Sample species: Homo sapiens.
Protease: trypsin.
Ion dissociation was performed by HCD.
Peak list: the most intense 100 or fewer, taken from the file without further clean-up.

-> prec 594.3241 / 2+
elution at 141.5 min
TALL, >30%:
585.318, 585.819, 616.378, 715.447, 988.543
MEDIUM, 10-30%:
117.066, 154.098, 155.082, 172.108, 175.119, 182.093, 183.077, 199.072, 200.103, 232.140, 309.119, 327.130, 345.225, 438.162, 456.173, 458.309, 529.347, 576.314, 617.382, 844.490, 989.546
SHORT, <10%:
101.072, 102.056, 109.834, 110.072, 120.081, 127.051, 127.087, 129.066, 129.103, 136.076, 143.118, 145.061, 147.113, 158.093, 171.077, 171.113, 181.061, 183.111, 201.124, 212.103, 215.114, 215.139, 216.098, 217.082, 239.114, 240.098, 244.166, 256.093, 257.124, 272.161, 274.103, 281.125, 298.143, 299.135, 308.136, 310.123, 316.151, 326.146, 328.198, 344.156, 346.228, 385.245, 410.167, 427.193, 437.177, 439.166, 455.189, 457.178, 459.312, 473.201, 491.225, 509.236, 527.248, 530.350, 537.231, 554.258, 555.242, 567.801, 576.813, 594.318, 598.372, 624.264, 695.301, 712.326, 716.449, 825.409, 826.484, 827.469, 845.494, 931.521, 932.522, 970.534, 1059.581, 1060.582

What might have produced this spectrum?
- QAGSEVSALLGR (99%)

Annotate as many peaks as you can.
101.072	a1
102.056	immonium E
117.066	internal GS-CO
127.051	internal GS-H2O
129.066	internal AG
143.118	internal LG-CO
145.061	internal GS
158.093	y1-NH3
171.113	internal LG
172.108	a2
175.119	y1
182.093	b2-H2O
183.077	b2-NH3
199.072	internal SE-H2O
200.103	b2
215.114	y2-NH3
216.098	internal AGS
217.082	internal SE
232.140	y2
239.114	b3-H2O
240.098	b3-NH3
256.093	internal GSE-H2O
257.124	b3
272.161	internal SAL
274.103	internal GSE
316.151	internal SEV
326.146	b4-H2O
327.130	b4-NH3
328.198	y3-NH3
344.156	b4
345.225	y3
346.228	y3 iso1
385.245	internal SALL
455.189	b5-H2O
456.173	b5-NH3
457.178	b5-NH3 iso1
458.309	y4
459.312	y4 iso1
473.201	b5
529.347	y5
530.350	y5 iso1
554.258	b6-H2O
555.242	b6-NH3
585.318	p-H2O²⁺
585.819	p-H2O²⁺ iso1
598.372	y6-H2O
616.378	y6
617.382	y6 iso1
712.326	b8-H2O
715.447	y7
716.449	y7 iso1
825.409	b9-H2O
826.484	y8-H2O
827.469	y8-NH3
844.490	y8
845.494	y8 iso1
931.521	y9
932.522	y9 iso1
970.534	y10-H2O
988.543	y10
989.546	y10 iso1
1059.581	y11
1060.582	y11 iso1

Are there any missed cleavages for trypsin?
Missed sites: 0.

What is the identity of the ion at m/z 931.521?
Ion y9 is the peak at m/z 931.521: the last 9 residues (SEVSALLGR), charge 1+.